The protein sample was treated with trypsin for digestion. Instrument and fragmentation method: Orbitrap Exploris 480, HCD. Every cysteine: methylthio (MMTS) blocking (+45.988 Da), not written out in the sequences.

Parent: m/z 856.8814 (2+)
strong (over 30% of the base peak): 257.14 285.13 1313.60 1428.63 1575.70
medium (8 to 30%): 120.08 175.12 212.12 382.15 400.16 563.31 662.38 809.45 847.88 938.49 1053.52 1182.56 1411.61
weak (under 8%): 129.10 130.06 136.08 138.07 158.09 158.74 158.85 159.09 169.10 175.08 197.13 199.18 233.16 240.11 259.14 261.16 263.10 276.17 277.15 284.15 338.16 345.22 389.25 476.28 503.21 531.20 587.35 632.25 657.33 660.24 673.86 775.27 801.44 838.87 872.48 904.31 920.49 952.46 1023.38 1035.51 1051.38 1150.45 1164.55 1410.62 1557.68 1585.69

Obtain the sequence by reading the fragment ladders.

Precursor (2+) at m/z 856.8814: neutral mass 1711.748 Da.

Stepping through the y ions from the C-terminus, beginning from water plus a proton (19.018):
y1 175.12: +156.10 = R
y2 276.17: +101.05 = T
y3 389.25: +113.08 = L/I
y4 476.28: +87.03 = S
y5 563.31: +87.03 = S
y6 662.38: +99.07 = V
y7 809.45: +147.07 = F
y8 938.49: +129.04 = E
y9 1053.52: +115.03 = D
y10 1182.56: +129.04 = E
y11 1313.60: +131.04 = M
y12 1428.63: +115.03 = D
y13 1575.70: +147.07 = F
MH+ exceeds the last y ion by 137.06, corresponding to H

Reading the b ions from the N-terminus, with a proton (1.007) as the start:
b2 285.13: +284.12 = a mass that would fit F + H
b3 400.16: +115.03 = D
b4 531.20: +131.04 = M
b5 660.24: +129.04 = E
b6 775.27: +115.03 = D
b7 904.31: +129.04 = E
b8 1051.38: +147.07 = F
b9 1150.45: +99.07 = V

The match is HFDMEDEFVSSITR (calculated mass 1711.751 Da). The mass differences alone cannot distinguish L from I.

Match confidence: 0.99
Fragment annotation:
120.08 → F immonium
158.09 → y1-NH3
175.12 → y1
257.14 → a2
259.14 → y2-NH3
263.10 → internal-FD
276.17 → y2
285.13 → b2
382.15 → b3-H2O
389.25 → y3
400.16 → b3
476.28 → y4
503.21 → a4
531.20 → b4
563.31 → y5
632.25 → a5
660.24 → b5
662.38 → y6
775.27 → b6
809.45 → y7
847.88 → precursor-H2O++
904.31 → b7
920.49 → y8-H2O
938.49 → y8
1023.38 → a8
1035.51 → y9-H2O
1051.38 → b8
1053.52 → y9
1150.45 → b9
1164.55 → y10-H2O
1182.56 → y10
1313.60 → y11
1410.62 → y12-H2O
1411.61 → y12-NH3
1428.63 → y12
1557.68 → y13-H2O
1575.70 → y13